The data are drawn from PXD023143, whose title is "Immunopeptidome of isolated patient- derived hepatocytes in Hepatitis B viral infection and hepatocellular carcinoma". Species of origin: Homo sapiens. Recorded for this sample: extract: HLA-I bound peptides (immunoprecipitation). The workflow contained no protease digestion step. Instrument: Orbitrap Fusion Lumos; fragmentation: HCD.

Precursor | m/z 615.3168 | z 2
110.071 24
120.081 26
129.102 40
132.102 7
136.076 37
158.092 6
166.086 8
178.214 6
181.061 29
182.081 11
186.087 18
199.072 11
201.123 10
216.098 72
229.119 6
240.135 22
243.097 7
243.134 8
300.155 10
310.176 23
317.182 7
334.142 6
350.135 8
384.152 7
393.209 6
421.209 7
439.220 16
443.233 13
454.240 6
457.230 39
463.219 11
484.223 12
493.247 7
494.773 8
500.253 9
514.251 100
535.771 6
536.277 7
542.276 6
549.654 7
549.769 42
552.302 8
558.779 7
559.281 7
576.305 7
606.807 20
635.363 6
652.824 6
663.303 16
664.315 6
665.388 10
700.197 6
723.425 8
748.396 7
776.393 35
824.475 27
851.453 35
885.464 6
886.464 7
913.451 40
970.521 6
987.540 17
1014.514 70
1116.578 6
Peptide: [Acetyl]-AEYTRLHNAL (confidence 0.99)
Mods: acetylation on the N-terminus
Monoisotopic mass: 1228.6200 Da
Precursor error: -0.8 ppm
Matched intensity: 45%
Backbone bonds with an ion: 9 of 9
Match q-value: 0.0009
Protein: Peroxisomal bifunctional enzyme (EHHADH, Q08426)
Residues: 2-11
Organism: Homo sapiens
Order taken from the database: none
Interpreted peaks: imm. H = 110.071, y1 = 132.102, imm. Y = 136.076, int(NA-CO) = 158.092, int(NA) = 186.087, b2 = 243.097, y3-NH3 = 300.155, y3 = 317.182, y4 = 454.240, b7^2 = 457.230, b8^2 = 514.251, b9^2 = 549.769, p-NH3^2 = 606.807, b5 = 663.303, y6 = 723.425, a6 = 748.396, b6 = 776.393, y7 = 824.475, b7 = 913.451, y8 = 987.540, y9 = 1116.578
Looks chimeric with: SQYGELIEKY (2+, m/z 615.31): y1 = 182.081, b2 = 216.098, y2 = 310.176, y3 = 439.220, y4 = 552.302, y5 = 665.388, y7 = 851.453, y8 = 1014.514